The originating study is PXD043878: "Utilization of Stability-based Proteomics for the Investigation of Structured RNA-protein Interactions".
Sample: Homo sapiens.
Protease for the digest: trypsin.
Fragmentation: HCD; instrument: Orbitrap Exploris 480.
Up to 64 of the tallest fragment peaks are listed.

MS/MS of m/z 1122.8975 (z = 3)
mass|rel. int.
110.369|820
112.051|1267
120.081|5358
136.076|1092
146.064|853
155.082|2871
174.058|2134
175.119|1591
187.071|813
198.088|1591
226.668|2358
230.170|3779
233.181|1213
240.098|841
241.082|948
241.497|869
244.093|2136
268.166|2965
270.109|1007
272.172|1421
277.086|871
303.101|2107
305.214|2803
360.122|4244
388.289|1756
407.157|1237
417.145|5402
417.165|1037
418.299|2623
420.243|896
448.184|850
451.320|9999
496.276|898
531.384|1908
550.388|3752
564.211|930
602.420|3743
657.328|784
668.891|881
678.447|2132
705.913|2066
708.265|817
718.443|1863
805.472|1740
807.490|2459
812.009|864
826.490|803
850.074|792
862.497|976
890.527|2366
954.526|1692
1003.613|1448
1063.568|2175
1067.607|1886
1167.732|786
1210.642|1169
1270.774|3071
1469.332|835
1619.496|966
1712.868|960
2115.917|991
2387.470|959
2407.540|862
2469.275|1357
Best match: [Acetyl]-MEGGFGSDFGGSGSGK[TMTpro]LDPGLIM[Oxidation]EQVK[TMTpro] - fairly confident
Calculated mass: 3365.6769 Da | Error: -1.8 ppm | Bond coverage: 12 of 26 | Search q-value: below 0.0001 | Taxon: Homo sapiens | Residues whose order the peaks leave open: G6-S7, D8-L21
Ions assigned:
120.081	immonium F
146.064	a1
174.058	b1
244.093	int. EGG
268.166	int. PGL
270.109	int. DPG
303.101	b2
305.214	whole tag
360.122	b3
407.157	int. FGSD
417.145	b4
451.320	y1
550.388	y2
564.211	b5
657.328	int. PGLIM[Oxidation]E
678.447	y3
708.265	b7
718.443	int. GK[TMTpro]LD
807.490	y4
890.527	y5-64
954.526	y5
1003.613	y6-64
1067.607	y6
1270.774	y9-64